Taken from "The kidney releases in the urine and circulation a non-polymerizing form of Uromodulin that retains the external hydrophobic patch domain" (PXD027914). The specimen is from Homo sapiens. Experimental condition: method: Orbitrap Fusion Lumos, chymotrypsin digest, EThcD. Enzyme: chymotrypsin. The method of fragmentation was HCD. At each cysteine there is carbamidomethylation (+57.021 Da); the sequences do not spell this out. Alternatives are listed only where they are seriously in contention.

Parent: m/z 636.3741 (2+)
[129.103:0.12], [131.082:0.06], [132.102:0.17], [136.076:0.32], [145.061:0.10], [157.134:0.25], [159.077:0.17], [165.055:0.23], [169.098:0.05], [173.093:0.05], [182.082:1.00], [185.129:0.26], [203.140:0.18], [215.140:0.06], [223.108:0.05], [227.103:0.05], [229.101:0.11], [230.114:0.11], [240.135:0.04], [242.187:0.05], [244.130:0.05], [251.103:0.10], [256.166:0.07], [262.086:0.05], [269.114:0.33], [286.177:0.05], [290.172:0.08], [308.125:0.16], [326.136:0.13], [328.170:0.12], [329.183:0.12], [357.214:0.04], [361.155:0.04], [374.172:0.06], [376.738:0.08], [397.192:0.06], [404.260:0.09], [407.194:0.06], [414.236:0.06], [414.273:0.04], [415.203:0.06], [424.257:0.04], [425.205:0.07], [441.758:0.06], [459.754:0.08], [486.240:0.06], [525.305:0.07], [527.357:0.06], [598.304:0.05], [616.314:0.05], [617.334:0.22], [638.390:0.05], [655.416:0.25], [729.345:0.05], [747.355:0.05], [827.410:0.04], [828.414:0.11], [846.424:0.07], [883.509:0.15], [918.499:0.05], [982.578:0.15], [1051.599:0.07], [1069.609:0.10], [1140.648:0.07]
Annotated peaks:
mz,ion
132.102,y1 +L
203.140,y2 +A
290.172,y3 +S
617.334,y6 +PMV
242.187,b2 +LK
414.273,b4 +TA
527.357,b5 +L
655.416,b6 +Q
376.738,b7(2+) +P
883.509,b8 +M
982.578,b9 +V
1069.609,b10 +S
1140.648,b11 +A
185.129,y2-H2O
638.390,b6-NH3
1051.599,b10-H2O
286.177,int(TAL)
328.170,int(PMV)
414.236,int(TALQ)
415.203,int(PMVS)
486.240,int(PMVSA)
Proposed sequence: LKTALQPMVSAL (secure, 99%)
Modified residues: none
Elemental formula: C57H102N14O16S
Error: +1.4 ppm
Bonds covered: 9 of 11
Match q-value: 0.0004
Protein match: Uromodulin (UMOD, P07911)
Observed mass: 1270.734 Da
Peptide ends: one end was not made by the enzyme